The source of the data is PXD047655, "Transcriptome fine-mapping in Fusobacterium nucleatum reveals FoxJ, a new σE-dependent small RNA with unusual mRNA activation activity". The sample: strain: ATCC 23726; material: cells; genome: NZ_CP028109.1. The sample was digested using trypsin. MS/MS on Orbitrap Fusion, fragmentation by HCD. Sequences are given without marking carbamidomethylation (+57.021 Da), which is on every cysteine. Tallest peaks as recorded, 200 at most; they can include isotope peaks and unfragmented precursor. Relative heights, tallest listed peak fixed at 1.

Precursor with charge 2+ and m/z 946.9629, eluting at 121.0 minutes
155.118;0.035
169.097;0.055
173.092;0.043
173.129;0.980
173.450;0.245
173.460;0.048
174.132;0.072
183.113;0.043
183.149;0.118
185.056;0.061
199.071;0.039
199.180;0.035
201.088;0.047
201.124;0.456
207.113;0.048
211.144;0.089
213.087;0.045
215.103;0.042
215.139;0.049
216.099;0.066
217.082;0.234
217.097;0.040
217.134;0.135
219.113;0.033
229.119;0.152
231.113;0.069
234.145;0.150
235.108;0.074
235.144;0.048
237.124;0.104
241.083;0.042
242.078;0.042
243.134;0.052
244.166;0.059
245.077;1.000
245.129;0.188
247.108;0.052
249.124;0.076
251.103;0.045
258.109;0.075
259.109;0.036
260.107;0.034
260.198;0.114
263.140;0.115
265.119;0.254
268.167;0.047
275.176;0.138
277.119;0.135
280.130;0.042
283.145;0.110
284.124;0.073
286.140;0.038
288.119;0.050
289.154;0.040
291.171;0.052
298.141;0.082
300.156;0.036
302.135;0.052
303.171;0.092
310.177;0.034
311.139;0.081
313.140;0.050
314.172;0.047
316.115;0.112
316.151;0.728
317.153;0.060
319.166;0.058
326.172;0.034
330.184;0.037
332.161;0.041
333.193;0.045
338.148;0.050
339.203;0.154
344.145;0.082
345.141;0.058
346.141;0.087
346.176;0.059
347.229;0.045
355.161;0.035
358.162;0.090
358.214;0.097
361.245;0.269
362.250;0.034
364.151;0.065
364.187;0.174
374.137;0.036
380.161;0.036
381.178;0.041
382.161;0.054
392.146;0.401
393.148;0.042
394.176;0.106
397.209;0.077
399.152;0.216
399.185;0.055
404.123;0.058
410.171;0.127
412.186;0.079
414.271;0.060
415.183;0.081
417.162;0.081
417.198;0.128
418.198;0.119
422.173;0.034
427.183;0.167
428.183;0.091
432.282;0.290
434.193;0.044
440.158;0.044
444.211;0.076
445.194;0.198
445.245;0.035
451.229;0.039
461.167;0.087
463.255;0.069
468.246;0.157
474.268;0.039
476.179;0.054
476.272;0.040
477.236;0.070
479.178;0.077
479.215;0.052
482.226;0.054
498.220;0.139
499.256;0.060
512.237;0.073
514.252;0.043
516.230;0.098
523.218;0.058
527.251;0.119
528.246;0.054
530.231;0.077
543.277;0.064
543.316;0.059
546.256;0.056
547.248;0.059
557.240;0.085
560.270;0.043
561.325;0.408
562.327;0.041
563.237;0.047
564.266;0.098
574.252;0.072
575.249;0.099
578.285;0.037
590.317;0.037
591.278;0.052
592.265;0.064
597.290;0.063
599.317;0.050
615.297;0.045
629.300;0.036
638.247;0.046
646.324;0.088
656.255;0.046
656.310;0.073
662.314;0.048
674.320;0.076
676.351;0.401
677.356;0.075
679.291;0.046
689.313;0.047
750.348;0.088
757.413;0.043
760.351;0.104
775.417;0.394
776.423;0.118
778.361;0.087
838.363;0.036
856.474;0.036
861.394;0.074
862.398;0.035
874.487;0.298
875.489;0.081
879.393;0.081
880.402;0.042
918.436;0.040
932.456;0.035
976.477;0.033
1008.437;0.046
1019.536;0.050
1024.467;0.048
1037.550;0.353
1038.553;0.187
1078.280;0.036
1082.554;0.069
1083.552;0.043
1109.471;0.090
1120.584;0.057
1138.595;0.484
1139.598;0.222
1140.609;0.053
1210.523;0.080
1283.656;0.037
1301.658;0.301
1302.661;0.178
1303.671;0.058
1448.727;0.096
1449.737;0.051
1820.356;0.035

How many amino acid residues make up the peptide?
16 residues long.

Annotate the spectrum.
{"260.198": "y2 +IK", "361.245": "y3 +T", "432.282": "y4 +A", "561.325": "y5 +E", "676.351": "y6 +D", "775.417": "y7 +V", "874.487": "y8 +V", "1037.550": "y9 +Y", "1138.595": "y10 +T", "1301.658": "y11 +Y", "1448.727": "y12 +F", "201.124": "b2 +SL", "316.151": "b3 +D", "445.194": "b4 +E", "592.265": "b5 +F", "414.271": "y4-H2O", "543.316": "y5-H2O", "757.413": "y7-H2O", "856.474": "y8-H2O", "1019.536": "y9-H2O", "1120.584": "y10-H2O", "1283.656": "y11-H2O", "183.113": "b2-H2O", "298.141": "b3-H2O", "427.183": "b4-H2O", "574.252": "b5-H2O", "838.363": "b7-H2O", "173.129": "a2", "417.198": "a4", "564.266": "a5", "173.092": "internal AT", "201.088": "internal EA", "215.103": "internal VD", "215.139": "internal TI", "217.082": "internal DE-CO", "229.119": "internal LD", "235.144": "internal YV-CO", "237.124": "internal YT-CO", "245.077": "internal DE", "247.108": "internal YT-H2O", "249.124": "internal EF-CO", "259.109": "internal EF-H2O", "263.140": "internal YV", "265.119": "internal YT", "277.119": "internal EF", "283.145": "internal FY-CO", "284.124": "internal EAT-H2O", "302.135": "internal EAT", "311.139": "internal FY", "314.172": "internal VVD", "316.115": "internal DEA", "344.145": "internal VDE", "346.176": "internal TYV-H2O", "358.162": "internal LDE", "364.187": "internal TYV", "374.137": "internal DEF-H2O", "392.146": "internal DEF", "394.176": "internal FYT-H2O", "410.171": "internal YTY-H2O", "412.186": "internal FYT", "415.183": "internal VDEA", "417.162": "internal DEAT", "428.183": "internal YTY", "463.255": "internal TYVV", "477.236": "internal YVVD", "527.251": "internal YTYV", "575.249": "internal FYTY", "174.132": "a2 13C", "317.153": "b3 13C", "362.250": "y3 13C", "393.148": "internal DEF 13C", "562.327": "y5 13C", "677.356": "y6 13C", "776.423": "y7 13C", "875.489": "y8 13C", "1038.553": "y9 13C", "1139.598": "y10 13C", "1140.609": "y10 13C2", "1302.661": "y11 13C", "1303.671": "y11 13C2", "1449.737": "y12 13C"}

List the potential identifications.
1. SLDEFYTYVVDEATIK 99%

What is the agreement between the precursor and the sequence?
The error is +1.1 ppm relative to the theoretical m/z of 946.9618.